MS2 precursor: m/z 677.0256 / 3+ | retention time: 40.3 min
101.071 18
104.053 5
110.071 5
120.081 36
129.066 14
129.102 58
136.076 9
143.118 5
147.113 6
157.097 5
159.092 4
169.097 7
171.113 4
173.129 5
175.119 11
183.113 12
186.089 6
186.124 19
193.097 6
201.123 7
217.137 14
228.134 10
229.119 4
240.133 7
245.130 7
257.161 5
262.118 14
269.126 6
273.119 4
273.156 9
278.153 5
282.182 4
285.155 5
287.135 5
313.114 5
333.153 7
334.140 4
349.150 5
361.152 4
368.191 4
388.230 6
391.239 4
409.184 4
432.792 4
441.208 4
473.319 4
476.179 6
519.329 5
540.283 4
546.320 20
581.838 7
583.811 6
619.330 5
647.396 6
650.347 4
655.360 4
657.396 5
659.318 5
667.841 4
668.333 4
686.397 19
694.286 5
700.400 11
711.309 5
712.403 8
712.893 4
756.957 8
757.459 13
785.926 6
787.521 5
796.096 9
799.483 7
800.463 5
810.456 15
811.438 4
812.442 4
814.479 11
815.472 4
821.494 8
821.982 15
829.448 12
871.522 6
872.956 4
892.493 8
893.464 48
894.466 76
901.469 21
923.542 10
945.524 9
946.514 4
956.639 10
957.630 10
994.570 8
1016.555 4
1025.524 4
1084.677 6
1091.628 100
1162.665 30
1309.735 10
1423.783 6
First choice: GAVGSSFNFAPALYQKLMK
Confidence: almost certain, 99%
Formula: C94H145N23O25S
Monoisotopic mass: 2028.0503 Da
Precursor mass error: +2.3 ppm
Intensity explained: 46%
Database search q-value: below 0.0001
Species: Akkermansia muciniphila
Residues the ladder does not order: G1-A2
Peaks accounted for: a2+ = 101.071, immonium M = 104.053, immonium F = 120.081, b2+ = 129.066, y1-H2O+ = 129.102, immonium Y = 136.076, y1+ = 147.113, b3+ = 228.134, internal APA = 240.133, a4+ = 257.161, y2+ = 278.153, internal PAL = 282.182, b4+ = 285.155, internal NFA = 333.153, internal SFN = 349.150, y3+ = 391.239, internal FNF = 409.184, b6-H2O+ = 441.208, y4+ = 519.329, y9++ = 546.320, y10++ = 581.838, y5+ = 647.396, y11++ = 655.360, y12++ = 712.403, y13++ = 785.926, y6+ = 810.456, y14++ = 829.448, y15++ = 872.956, y16++ = 901.469, y7+ = 923.542, y8+ = 994.570, y9+ = 1091.628, y10+ = 1162.665, y11+ = 1309.735, y12+ = 1423.783

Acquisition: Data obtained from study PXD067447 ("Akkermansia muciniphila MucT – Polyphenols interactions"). The sample derives from Akkermansia muciniphila ATCC BAA-835. The sample: strain: MucT (ATCC BAA-835); material: cells; medium: basal medium; treatment: vehicle control; time: 12 h. Proteins were subjected to digestion with trypsin. Spectra were recorded on Orbitrap Exploris 480 using HCD fragmentation.